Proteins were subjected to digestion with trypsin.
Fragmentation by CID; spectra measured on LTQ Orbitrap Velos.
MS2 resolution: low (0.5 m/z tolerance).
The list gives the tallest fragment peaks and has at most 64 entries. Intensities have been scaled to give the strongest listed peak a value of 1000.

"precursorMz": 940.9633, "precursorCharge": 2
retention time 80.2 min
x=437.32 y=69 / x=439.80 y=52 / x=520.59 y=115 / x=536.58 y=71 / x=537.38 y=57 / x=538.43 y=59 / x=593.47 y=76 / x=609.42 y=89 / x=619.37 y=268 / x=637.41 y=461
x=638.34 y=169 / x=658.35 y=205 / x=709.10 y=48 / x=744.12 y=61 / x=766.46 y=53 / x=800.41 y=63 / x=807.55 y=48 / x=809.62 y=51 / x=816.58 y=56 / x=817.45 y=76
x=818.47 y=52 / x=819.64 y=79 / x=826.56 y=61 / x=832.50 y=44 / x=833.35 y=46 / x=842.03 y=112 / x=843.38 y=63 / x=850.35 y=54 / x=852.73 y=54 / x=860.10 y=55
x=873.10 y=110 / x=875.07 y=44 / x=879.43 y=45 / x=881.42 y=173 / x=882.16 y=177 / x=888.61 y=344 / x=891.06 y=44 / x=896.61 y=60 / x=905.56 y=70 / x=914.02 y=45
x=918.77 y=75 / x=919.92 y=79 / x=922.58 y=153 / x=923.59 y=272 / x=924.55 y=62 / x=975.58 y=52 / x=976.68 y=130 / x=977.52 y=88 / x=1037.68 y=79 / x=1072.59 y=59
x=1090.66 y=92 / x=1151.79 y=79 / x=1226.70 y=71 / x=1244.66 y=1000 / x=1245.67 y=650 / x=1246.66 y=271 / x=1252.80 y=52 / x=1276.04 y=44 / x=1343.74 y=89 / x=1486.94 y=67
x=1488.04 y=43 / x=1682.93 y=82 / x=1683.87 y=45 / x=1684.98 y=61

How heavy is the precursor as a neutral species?
Neutral mass = 2 × (m/z − 1.00728) = 1879.912 Da.

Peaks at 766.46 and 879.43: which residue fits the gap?
The distance between the peaks is 112.97, which fits the residue mass of leucine or isoleucine (L/I), 113.08.

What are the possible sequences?
TPPELVPGNPLHYASGMT
Match probability: 99%

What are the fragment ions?
- y(7), 766.46
- y(8) +L, 879.43
- y(9) +P, 976.68
- y(10) +N, 1090.66
- y(12) +PG, 1244.66
- y(13) +V, 1343.74
- y(16) +PEL, 1682.93
- y(16)++, 842.03
- b(5), 538.43
- b(6) +V, 637.41
- b(9) +PGN, 905.56
- b(12) +PLH, 1252.80
- b(14) +YA, 1486.94
- y(10)-H2O, 1072.59
- y(12)-H2O, 1226.70
- b(6)-H2O, 619.37
- b(9)-NH3, 888.61
- a(6), 609.42
- b(17)++ or y(17)-H2O++, 881.42
- b(6) isotope, 638.34
- y(9) isotope, 977.52
- y(12) isotope, 1245.67
- b(14) isotope, 1488.04
- y(16) isotope, 1683.87

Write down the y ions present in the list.
y7, y8, y9, y10, y12, y13 and y16.

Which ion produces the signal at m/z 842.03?
Peak at m/z 842.03, assigned y(16)++: the last 16 residues (PELVPGNPLHYASGMT), charge 2+.

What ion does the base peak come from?
The signal at m/z 1244.66 corresponds to y(12), namely the last 12 residues (PGNPLHYASGMT), charge 1+.

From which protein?
Molybdopterin oxidoreductase, iron-sulfur binding subunit (MXAN_6079, Q1CZF9), residues 123 to 140.